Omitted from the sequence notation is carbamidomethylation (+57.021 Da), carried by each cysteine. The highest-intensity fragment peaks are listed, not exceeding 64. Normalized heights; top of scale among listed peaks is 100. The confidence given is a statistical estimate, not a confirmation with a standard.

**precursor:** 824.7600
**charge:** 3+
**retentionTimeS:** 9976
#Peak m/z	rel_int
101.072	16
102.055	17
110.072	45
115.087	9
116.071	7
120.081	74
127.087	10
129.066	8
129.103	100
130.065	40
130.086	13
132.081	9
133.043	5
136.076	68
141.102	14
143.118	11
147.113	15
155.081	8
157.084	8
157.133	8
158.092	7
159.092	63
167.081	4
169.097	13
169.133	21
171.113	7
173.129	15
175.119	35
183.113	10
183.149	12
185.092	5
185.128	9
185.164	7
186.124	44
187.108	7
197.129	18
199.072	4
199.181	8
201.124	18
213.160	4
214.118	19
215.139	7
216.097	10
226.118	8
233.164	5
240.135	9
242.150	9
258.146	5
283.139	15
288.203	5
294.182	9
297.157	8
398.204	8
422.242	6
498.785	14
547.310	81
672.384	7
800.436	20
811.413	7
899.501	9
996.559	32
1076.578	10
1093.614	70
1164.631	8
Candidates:
  NVSINTVTYEWAPPVQNQALAR selected as M+1 (confidence 0.75)
  NVSIN[Deamidated]TVTYEWAPPVQNQALAR (confidence 0.15)
The extra dalton could be deamidation or an isotope peak.
Protein's organism: Homo sapiens; Neutral mass: 2471.258 Da (M+1 peak)
Fragment ions under the best match:
y10²⁺: 547.310
y10: 1093.614
imm(Y): 136.076
imm(W): 159.092
a2: 186.124
y1: 175.119
y9: 996.559
internal PV-CO: 169.133
y7: 800.436
b2: 214.118
internal PV: 197.129
internal SI: 201.124
imm(E): 102.055
imm(Q): 101.072
b3-H2O: 283.139
internal SI-CO: 173.129
y9²⁺: 498.785
internal AP-CO: 141.102
internal AP: 169.097
internal SI-H2O: 183.113
internal NT: 216.097
y10-NH3: 1076.578
internal PPV: 294.182
internal AL: 185.128
y8: 899.501
internal AL-CO: 157.133
y1-NH3: 158.092
internal VS: 187.108
y6: 672.384
internal PPVQ: 422.242

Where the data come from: Sample origin: Homo sapiens. Experimental condition: material: peripheral blood mononuclear cells; treatment: inflammatory stimulation; extract: nuclear proteins; method: Q Exactive LC-MS/MS. Protein digestion was performed with trypsin. MS2 fragmentation method: HCD.